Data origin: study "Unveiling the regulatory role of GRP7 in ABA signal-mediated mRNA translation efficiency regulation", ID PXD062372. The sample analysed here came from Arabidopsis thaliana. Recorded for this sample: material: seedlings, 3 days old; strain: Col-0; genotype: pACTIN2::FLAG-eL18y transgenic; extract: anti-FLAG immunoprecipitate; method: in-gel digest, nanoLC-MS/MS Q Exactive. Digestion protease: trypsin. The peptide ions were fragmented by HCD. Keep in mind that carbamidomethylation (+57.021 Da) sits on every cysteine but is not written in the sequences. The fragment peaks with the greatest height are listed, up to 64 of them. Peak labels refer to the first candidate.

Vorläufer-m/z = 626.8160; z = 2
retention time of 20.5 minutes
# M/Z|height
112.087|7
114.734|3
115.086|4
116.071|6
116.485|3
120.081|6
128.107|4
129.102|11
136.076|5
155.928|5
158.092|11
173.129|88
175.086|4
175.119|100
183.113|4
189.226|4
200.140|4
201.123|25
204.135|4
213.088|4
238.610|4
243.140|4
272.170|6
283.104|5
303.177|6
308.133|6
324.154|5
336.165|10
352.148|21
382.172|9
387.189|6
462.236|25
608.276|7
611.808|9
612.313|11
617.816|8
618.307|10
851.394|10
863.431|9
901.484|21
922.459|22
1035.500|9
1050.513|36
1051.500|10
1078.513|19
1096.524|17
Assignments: {"y1 +R": 175.119, "y2 +Q": 303.177, "y8": 901.484, "b2 +SL": 201.123, "b3 +E[+21.9819]": 352.148, "b8": 851.394, "b10 +VQ": 1078.513, "y1-NH3": 158.092, "b2-H2O": 183.113, "a2": 173.129, "a3": 324.154, "a10": 1050.513, "prec-H2O++": 617.816, "prec-NH3++": 618.307, "R-NH3 immonium": 112.087}
Rank 1: SLEGLQSNVQR plus a sodium ion in place of a proton (+21.982 Da), site not determined (fairly high)
Measured neutral mass: 1251.617 Da